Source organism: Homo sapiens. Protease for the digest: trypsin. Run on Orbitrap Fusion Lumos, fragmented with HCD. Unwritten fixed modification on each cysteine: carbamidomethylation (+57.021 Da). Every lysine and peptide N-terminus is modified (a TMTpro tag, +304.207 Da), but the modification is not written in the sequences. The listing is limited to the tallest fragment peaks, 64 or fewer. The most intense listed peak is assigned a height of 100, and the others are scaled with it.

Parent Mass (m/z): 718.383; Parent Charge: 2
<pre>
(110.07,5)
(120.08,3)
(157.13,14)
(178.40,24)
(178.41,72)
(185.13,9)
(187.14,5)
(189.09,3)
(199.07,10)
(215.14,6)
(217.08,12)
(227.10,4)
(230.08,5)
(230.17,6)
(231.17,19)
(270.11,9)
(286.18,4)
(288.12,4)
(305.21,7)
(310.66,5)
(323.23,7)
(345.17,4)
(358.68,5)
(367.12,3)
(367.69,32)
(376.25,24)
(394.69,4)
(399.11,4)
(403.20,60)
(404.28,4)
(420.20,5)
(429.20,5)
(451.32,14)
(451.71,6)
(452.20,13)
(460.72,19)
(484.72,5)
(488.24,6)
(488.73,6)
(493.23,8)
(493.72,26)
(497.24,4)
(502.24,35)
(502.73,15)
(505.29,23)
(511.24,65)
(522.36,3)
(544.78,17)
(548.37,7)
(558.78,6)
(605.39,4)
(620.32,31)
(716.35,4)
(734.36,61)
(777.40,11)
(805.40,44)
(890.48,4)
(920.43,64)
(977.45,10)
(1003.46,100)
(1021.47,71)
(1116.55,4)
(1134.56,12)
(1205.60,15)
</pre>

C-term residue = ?
Valine, written V.

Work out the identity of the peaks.
157.13 [int LA-28]; 185.13 [int LA]; 187.14 [int TL-28]; 189.09 [int DT-28]; 199.07 [int DT-18]; 215.14 [int TL]; 217.08 [int DT]; 230.08 [int DN]; 231.17 [y2]; 270.11 [int ADT-18]; 286.18 [int TLA]; 288.12 [int ADT]; 305.21 [cleaved tag]; 376.25 [b1]; 505.29 [b2]; 620.32 [b3]; 716.35 [b4-18]; 734.36 [b4]; 805.40 [b5]; 920.43 [b6]; 1003.46 [b7-18]; 1021.47 [b7]; 1116.55 [b8-18]; 1134.56 [b8]; 1205.60 [b9]

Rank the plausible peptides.
#1 AEDNADTLALV (prob. 99%)